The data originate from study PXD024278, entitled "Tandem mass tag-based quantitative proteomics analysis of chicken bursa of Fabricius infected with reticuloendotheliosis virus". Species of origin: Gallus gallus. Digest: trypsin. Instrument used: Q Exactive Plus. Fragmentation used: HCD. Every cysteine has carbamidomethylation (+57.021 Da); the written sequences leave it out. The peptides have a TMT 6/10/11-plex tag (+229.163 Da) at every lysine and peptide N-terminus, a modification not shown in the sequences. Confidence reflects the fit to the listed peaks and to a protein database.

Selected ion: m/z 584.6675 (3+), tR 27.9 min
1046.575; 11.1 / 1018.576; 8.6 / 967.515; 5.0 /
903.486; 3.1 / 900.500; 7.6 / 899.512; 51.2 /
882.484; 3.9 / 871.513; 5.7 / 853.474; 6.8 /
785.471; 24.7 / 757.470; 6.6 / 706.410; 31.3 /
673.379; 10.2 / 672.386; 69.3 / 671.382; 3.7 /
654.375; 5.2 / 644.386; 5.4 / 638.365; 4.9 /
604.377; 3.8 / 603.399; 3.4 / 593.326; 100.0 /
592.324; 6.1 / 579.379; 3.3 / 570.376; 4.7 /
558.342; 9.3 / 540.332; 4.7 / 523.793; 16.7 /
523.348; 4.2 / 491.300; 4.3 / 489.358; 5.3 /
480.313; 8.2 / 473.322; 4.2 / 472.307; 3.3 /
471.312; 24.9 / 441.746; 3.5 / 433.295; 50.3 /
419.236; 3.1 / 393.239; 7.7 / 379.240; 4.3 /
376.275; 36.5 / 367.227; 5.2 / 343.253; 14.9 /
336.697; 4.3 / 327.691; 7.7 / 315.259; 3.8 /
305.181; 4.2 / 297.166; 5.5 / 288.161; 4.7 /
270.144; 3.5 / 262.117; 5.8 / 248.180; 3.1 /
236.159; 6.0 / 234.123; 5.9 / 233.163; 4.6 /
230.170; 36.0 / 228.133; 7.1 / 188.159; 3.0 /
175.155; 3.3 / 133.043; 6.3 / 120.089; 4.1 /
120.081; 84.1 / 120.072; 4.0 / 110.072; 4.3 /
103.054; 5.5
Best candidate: IQSNINFLCGK, probability 99%
Modifications: only the fixed ones
Elemental formula: C72[13C]8H132N18[15N]2O21S
Matched intensity: 76%
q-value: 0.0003
Measured neutral mass: 1750.981 Da
Residues the ladder does not order: none
Marked peaks: 120.081 [F immonium], 133.043 [C(cam) immonium], 228.133 [NI internal], 230.170 [intact tag], 234.123 [NF-CO internal], 262.117 [NF internal], 297.166 [y3^2+], 315.259 [a1], 343.253 [b1], 376.275 [y1], 433.295 [y2], 471.312 [b2], 540.332 [b3-H2O], 558.342 [b3], 593.326 [y3], 644.386 [a4], 654.375 [b4-H2O], 672.386 [b4], 706.410 [y4], 757.470 [a5], 785.471 [b5], 853.474 [y5], 871.513 [a6], 882.484 [b6-NH3], 899.512 [b6], 967.515 [y6], 1046.575 [b7]